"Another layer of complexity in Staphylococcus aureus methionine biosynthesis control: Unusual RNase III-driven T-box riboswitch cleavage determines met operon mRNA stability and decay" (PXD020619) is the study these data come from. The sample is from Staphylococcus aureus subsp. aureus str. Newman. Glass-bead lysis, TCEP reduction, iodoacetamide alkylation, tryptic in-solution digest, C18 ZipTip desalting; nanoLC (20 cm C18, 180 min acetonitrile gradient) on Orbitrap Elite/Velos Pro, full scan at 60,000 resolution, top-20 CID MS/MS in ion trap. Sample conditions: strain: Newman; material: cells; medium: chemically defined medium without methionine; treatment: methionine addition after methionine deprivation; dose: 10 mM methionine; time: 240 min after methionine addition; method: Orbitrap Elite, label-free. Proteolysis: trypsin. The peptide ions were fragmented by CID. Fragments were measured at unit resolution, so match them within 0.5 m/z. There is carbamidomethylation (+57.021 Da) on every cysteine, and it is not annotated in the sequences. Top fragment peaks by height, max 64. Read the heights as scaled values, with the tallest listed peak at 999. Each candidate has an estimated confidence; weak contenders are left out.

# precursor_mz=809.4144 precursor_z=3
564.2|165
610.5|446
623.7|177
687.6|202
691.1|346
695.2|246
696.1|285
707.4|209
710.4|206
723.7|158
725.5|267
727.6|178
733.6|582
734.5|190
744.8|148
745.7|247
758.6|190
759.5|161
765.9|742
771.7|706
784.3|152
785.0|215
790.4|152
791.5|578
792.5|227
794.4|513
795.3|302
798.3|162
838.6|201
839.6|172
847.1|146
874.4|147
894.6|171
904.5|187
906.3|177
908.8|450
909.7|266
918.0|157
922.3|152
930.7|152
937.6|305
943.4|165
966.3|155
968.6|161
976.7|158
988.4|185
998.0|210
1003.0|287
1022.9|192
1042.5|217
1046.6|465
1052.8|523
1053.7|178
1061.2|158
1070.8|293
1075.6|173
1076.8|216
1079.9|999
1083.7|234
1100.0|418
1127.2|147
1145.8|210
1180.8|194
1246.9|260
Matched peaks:
  610.5 y5
  725.5 y6 +D
  838.6 y7 +I
  937.6 y8 +V
  1052.8 y9 +D
  1180.8 y10 +K
  691.1 y12 2+ +VT
  906.3 y16 2+
  1042.5 y19 2+ +GSK
  1100.0 y20 2+ +D
  733.6 y20 3+
  1046.6 b10
  745.7 b14 2+
  908.8 b17 2+ +VID
  1079.9 b20 2+ +ILD
  1053.7 y9 13C
Sequences that fit: {"N[+0.9840]IDGSKDISDVTKDVIDILDHL": "unlikely, 25%", "anything else": "likely, 75%"}